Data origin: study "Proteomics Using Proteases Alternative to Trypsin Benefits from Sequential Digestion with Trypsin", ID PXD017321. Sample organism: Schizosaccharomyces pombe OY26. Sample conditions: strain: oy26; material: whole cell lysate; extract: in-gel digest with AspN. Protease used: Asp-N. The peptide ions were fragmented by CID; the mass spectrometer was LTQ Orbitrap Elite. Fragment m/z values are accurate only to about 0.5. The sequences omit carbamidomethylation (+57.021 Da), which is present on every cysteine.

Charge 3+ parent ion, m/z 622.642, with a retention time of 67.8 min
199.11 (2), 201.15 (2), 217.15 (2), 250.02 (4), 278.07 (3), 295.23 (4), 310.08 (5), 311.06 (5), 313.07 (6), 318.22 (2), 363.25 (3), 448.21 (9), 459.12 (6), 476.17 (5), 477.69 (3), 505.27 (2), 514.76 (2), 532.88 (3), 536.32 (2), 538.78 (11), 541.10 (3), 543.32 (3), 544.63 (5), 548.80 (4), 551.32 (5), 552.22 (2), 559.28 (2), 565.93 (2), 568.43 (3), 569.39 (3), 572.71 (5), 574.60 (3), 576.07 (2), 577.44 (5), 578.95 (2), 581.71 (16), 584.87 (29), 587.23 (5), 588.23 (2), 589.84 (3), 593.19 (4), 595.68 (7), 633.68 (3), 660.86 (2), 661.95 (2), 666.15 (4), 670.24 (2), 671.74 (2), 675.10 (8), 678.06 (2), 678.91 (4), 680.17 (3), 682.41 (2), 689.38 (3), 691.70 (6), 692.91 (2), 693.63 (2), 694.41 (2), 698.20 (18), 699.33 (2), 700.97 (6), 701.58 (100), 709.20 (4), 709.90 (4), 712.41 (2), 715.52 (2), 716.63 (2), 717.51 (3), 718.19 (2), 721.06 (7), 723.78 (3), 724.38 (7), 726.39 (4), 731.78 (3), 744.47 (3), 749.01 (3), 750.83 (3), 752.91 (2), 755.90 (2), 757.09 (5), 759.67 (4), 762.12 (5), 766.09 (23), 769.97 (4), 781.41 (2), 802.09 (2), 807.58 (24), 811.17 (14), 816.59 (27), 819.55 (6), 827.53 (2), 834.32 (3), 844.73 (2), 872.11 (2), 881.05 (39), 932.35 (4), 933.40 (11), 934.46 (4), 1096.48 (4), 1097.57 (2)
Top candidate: DINETKKGGPFTEITES
Confidence: 0.99
Elemental formula: C80H128N20O31 | Cleavages seen: 5 of 16 | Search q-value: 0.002
Assignments:
mz,ion
538.78,b15-H2O+++
698.20,y13++
701.58,b6
766.09,b14++
807.58,b15-H2O++
816.59,b15++
881.05,b16++